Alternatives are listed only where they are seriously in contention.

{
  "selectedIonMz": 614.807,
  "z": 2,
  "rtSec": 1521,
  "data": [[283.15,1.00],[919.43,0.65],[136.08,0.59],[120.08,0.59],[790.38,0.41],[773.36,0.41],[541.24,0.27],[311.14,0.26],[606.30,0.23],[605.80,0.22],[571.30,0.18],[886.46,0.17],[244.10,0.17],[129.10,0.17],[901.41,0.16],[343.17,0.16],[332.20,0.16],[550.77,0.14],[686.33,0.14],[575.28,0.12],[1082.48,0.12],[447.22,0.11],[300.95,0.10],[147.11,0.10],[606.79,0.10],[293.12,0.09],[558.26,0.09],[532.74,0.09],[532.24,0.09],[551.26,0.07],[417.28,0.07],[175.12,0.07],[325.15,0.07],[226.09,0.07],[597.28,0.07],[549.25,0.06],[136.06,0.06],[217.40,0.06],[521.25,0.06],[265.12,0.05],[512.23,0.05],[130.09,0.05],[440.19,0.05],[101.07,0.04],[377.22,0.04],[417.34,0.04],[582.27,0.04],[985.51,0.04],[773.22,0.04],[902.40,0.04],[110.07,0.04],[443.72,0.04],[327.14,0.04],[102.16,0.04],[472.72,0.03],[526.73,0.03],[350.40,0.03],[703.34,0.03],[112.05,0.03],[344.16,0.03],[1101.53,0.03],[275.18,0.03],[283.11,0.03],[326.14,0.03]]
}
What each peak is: 175.12 [y1 +R], 377.22 [y3 +TT], 571.30 [y5 +GH], 686.33 [y6 +D], 773.36 [y7 +S], 886.46 [y8 +I], 443.72 [y8^2], 985.51 [y9 +V], 550.77 [y10^2 +D], 244.10 [b2 +QD], 343.17 [b3 +V], 226.09 [b2-H2O], 325.15 [b3-H2O], 326.14 [b3-NH3], 101.07 [a1], 605.80 [precursor-H2O^2], 606.30 [precursor-NH3^2], 110.07 [immonium H]
Peptide candidates:
- QDVISDGHTTR	almost certain
Formula: C49H81N17O20
Bond coverage: 8 of 10
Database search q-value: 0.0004
Protein match: Hydroxyethylthiazole kinase (thiM, A0AB35FYG4)
Location: 161-171
Species: Leuconostoc gelidum
Order not fixed by the main ion series: G7-H8

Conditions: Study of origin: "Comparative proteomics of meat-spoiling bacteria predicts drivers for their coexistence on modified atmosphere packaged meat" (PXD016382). Recorded for this sample: material: bacterial cells; medium: meat simulation medium; time: exponential growth phase. Proteins were subjected to digestion with trypsin. MS2 spectra: HCD, acquired on Q Exactive HF-X.